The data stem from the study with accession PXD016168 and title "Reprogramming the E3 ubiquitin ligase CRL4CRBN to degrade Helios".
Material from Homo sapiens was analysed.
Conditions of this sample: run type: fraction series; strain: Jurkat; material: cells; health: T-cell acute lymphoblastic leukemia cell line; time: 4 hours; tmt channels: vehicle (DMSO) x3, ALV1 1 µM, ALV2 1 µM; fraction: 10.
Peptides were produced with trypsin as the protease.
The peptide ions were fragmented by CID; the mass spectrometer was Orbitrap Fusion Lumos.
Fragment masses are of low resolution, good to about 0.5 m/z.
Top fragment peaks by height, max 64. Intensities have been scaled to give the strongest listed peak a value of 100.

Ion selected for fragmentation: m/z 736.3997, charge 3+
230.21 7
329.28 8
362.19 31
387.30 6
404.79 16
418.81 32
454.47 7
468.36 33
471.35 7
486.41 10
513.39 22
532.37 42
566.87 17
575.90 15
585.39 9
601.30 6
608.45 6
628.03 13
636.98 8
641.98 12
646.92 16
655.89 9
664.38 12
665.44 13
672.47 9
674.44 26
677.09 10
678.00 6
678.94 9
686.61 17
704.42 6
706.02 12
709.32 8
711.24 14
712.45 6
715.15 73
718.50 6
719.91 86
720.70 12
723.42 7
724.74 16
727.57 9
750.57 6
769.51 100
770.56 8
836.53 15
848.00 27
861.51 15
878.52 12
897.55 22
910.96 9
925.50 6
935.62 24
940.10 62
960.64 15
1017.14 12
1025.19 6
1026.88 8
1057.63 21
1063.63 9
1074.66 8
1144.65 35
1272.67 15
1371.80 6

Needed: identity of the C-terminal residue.
Arginine (R)

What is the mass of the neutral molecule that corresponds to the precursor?
Take the m/z, subtract 1.00728, multiply what remains by 3, and you get 2206.177 Da.

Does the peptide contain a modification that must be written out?
Yes. On the peptide: a TMT 6/10/11-plex tag on the N-terminus and carbamidomethylation on C9.

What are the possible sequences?
(tmt)-QIHDIVQSC(cam)QPGEVVIR [almost certain]

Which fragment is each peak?
362.19 is b4^2+, 387.30 is y3, 418.81 is b5^2+, 454.47 is b2-NH3, 468.36 is y4-H2O or b6^2+, 471.35 is b2, 486.41 is y4, 532.37 is b7^2+, 566.87 is b8-H2O^2+, 575.90 is b8^2+, 608.45 is b3, 628.03 is y11-H2O^2+, 636.98 is y11^2+, 646.92 is b9-H2O^2+, 655.89 is b9^2+, 672.47 is y6, 686.61 is y12^2+, 719.91 is b10^2+, 723.42 is b4, 769.51 is y7, 770.56 is y7 13C, 836.53 is b5, 861.51 is b13^2+, 897.55 is y8, 910.96 is b14^2+, 925.50 is y16^2+, 935.62 is b6, 960.64 is b15^2+, 1017.14 is b16^2+, 1057.63 is y9, 1063.63 is b7, 1144.65 is y10, 1272.67 is y11, 1371.80 is y12

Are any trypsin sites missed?
The peptide contains none.

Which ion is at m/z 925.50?
Peak m/z 925.50 -> y16^2+: the last 16 residues (IHDIVQSCQPGEVVIR), charge 2+.

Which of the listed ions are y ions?
y3, y4, y6, y7, y8, y9, y10, y11, y12 and y16.

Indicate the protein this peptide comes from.
HMG domain-containing protein 3 (HMGXB3, Q12766), residues 1247 to 1263.